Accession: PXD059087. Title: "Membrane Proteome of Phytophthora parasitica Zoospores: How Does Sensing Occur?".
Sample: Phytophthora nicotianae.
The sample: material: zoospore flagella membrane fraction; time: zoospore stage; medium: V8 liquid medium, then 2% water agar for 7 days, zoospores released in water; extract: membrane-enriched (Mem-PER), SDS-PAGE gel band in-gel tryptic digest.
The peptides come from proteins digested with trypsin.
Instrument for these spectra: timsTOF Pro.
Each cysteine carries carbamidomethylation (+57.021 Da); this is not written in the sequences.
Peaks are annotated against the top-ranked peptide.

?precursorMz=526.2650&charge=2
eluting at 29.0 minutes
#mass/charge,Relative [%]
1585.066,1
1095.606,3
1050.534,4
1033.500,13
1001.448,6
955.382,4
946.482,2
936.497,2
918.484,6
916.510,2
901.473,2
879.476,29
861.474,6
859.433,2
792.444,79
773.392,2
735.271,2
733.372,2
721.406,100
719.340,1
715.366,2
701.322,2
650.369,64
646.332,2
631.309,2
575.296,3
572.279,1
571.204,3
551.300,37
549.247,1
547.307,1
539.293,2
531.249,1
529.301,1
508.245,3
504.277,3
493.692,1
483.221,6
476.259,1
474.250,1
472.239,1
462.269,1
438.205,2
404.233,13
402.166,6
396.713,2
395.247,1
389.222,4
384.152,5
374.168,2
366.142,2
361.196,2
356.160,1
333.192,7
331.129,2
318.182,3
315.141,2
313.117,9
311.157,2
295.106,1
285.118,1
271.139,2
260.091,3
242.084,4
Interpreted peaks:
333.192,y2 +WK
404.233,y3 +A
551.300,y4 +F
650.369,y5 +V
721.406,y6 +A
792.444,y7 +A
879.476,y8 +S
936.497,y9 +G
260.091,b3 +DGS
331.129,b4 +A
402.166,b5 +A
719.340,b8 +VFA
861.474,y8-H2O
918.484,y9-H2O
313.117,b4-H2O
384.152,b5-H2O
483.221,b6-H2O
701.322,b8-H2O
374.168,a5
318.182,AVF internal
389.222,AAVF internal
Candidate: DGSAAVFAWK
Chance of being right: 0.99
Molecular formula: C49H70N12O14; Calculated monoisotopic mass: 1050.5134 Da; Precursor mass error: +1.9 ppm; Matched intensity: 80%; Precursor neutral mass: 1050.515 Da